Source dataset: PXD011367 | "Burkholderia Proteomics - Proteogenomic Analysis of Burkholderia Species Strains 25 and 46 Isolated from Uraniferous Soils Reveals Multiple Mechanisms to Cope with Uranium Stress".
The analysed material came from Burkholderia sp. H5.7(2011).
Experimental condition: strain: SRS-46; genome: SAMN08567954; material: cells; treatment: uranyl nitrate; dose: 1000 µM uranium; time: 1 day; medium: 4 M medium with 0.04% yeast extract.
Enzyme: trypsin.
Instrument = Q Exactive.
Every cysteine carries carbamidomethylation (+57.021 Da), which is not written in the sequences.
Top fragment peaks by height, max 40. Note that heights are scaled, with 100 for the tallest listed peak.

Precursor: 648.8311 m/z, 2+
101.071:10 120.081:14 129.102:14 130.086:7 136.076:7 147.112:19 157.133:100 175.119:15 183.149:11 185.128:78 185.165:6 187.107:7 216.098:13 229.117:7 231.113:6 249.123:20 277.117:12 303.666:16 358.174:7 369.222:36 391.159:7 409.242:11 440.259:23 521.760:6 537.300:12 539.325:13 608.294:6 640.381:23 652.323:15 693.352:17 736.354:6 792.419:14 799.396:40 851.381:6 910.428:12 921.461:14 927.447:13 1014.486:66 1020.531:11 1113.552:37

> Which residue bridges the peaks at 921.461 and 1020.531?
Here the gap is 99.070, a match for valine (V) with its residue mass of 99.068.

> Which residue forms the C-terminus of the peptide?
The residue is lysine (K).

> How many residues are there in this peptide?
It has 11 residues.

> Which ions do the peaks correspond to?
- 147.112: y1
- 693.352: y6
- 792.419: y7
- 921.461: y8
- 1020.531: y9
- 277.117: b2
- 129.102: y1-H2O
- 130.086: y1-NH3
- 358.174: b3-H2O
- 249.123: a2
- 101.071: imm. Q
- 120.081: imm. F

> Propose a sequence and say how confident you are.
EFVEVFQAEAK (secure, 99%)
Probable co-eluting peptide: AIVSQFDQYVK, charge 2, m/z 649.34; its peaks: b2 185.128, y3 409.242, y4 537.300, y5 652.323, y6 799.396, y7 927.447, y8 1014.486, y9 1113.552